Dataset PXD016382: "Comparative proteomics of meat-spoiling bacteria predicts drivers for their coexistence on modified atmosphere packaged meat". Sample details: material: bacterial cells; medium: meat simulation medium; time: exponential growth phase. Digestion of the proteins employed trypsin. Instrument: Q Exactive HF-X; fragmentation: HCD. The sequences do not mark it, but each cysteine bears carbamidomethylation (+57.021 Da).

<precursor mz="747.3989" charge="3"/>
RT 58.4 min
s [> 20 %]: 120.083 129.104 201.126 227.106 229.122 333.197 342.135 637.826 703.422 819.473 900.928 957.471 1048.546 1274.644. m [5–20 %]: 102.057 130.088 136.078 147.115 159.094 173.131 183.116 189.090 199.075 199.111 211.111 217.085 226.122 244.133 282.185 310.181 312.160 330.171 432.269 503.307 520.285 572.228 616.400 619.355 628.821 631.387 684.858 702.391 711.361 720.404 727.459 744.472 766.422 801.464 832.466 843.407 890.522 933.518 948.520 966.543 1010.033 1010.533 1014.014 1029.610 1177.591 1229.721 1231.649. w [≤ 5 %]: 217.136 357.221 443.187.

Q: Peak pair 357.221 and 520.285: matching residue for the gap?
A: The interval measures 163.064 and matches tyrosine (Y), residue mass 163.063.

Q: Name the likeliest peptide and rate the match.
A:
- DKLYVTVFPEDTESIAVWK: 0.99

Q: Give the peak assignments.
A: y1 147.115 | y2 333.197 | y3 432.269 | y4 503.307 | y6 703.422 | y7 832.466 | y8 933.518 | y9 1048.546 | y10 1177.591 | y11 1274.644 | y11^2 637.826 | y12^2 711.361 | b2 244.133 | b3 357.221 | b4 520.285 | b5 619.355 | b5^2 310.181 | b6 720.404 | b7 819.473 | b8 966.543 | y1-H2O 129.104 | y1-NH3 130.088 | y11-H2O^2 628.821 | b2-H2O 226.122 | b2-NH3 227.106 | b6-H2O 702.391 | b7-H2O 801.464 | internal VT-CO 173.131 | internal VT-H2O 183.116 | internal VT 201.126 | internal PED 342.135 | internal PEDT 443.187 | internal PEDTE 572.228 | imm(E) 102.057 | imm(F) 120.083 | imm(Y) 136.078 | imm(W) 159.094
Likely co-fragmented peptide: DTLLDAMDHPEDYPQLTIR (3+), giving b2 217.085 | b3 330.171 | y6 727.459 | y7 890.522 | y10 1231.649